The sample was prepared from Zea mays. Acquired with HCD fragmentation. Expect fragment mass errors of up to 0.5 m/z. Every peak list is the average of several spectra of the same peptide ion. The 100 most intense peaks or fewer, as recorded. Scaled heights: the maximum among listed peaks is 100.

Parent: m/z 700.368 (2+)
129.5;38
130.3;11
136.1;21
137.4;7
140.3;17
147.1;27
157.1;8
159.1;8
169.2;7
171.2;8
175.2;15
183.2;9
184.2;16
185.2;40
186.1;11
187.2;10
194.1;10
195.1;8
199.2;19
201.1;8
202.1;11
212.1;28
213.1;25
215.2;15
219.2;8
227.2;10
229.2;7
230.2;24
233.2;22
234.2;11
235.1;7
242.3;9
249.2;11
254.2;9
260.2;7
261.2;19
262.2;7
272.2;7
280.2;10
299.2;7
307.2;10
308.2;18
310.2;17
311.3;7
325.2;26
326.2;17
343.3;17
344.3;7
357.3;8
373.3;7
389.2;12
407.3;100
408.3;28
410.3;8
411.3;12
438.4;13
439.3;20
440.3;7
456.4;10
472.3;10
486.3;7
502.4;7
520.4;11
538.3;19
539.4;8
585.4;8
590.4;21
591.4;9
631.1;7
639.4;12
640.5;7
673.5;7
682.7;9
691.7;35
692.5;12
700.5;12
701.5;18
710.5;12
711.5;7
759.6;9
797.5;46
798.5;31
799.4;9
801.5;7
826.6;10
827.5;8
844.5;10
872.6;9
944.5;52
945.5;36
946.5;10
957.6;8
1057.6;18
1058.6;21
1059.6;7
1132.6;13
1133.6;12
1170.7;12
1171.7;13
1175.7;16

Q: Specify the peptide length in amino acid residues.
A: Its length is 12 residues.

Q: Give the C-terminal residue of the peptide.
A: It is lysine (K).

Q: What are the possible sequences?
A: QTLLFSATMPYK (99%)

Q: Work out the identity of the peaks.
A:
136.1 → imm. Y
147.1 → y1
202.1 → a2
212.1 → b2-H2O
230.2 → b2
310.2 → y2
325.2 → b3-H2O
343.3 → b3
407.3 → y3
408.3 → y3 isotope
438.4 → b4-H2O
439.3 → b4-NH3
440.3 → b4-NH3 isotope
456.4 → b4
520.4 → y4-H2O
538.3 → y4
539.4 → y4 isotope
585.4 → b5-H2O
639.4 → y5
673.5 → b6-NH3
691.7 → precursor-H2O 2+
710.5 → y6
711.5 → y6 isotope
797.5 → y7
844.5 → b8-H2O
944.5 → y8
945.5 → y8 isotope
1057.6 → y9
1170.7 → y10